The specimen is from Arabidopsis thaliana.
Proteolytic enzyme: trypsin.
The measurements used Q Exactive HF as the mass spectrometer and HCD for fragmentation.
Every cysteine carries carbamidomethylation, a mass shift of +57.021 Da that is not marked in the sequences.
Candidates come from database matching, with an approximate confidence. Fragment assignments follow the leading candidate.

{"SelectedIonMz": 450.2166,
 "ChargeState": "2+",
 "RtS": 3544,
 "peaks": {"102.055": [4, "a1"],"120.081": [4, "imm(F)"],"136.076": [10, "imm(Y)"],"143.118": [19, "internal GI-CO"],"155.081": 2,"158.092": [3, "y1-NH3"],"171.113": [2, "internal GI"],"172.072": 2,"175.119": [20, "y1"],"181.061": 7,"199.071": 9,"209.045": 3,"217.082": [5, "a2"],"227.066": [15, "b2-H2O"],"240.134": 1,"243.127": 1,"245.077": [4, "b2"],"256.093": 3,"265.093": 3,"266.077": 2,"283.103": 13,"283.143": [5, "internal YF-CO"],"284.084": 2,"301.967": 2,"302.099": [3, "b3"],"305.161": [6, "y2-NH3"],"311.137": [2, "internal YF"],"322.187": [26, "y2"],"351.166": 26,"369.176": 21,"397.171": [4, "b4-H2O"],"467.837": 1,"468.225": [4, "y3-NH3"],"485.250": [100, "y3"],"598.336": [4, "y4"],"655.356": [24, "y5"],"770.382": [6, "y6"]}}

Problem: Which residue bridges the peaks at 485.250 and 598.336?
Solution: It works out to 113.086, which fits leucine or isoleucine (L/I) (residue mass 113.084).

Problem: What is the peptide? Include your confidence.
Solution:
1. EDGIYFR 99%

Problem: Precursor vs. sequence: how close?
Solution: The mass error is +0.2 ppm, as the calculated m/z is 450.2165.